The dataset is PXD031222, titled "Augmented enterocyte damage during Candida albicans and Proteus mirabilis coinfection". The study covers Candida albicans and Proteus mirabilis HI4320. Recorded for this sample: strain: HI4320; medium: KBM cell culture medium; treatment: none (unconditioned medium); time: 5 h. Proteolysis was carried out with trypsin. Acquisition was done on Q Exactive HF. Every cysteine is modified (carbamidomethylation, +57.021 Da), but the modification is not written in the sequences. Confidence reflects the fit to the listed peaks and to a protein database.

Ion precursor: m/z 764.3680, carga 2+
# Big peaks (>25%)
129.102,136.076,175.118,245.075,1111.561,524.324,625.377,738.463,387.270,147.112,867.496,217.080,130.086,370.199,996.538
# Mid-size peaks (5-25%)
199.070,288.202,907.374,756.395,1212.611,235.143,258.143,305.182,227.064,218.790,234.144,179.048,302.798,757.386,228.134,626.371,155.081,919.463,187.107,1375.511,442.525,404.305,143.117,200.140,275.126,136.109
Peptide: EDATDEELTHVLR
Estimated confidence: high
Competing matches: none
PTMs: none | Chemical formula: C63H102N18O26 | Theoretical neutral mass: 1526.7213 Da | Error: +0.1 ppm | From protein: Glutathione/L-cysteine transport system ATP-binding/permease protein CydC (cydC, B4EV86) | Protein positions: 439-451 | Organism: Proteus mirabilis | Order not shown by the fragments: E1-D2
Peak annotations: 175.118 y1 | 245.075 b2 | 1111.561 y9 | 524.324 y4 | 625.377 y5 | 738.463 y6 | 387.270 y3 | 867.496 y7 | 217.080 a2 | 996.538 y8 | 288.202 y2 | 1212.611 y10 | 227.064 b2-H2O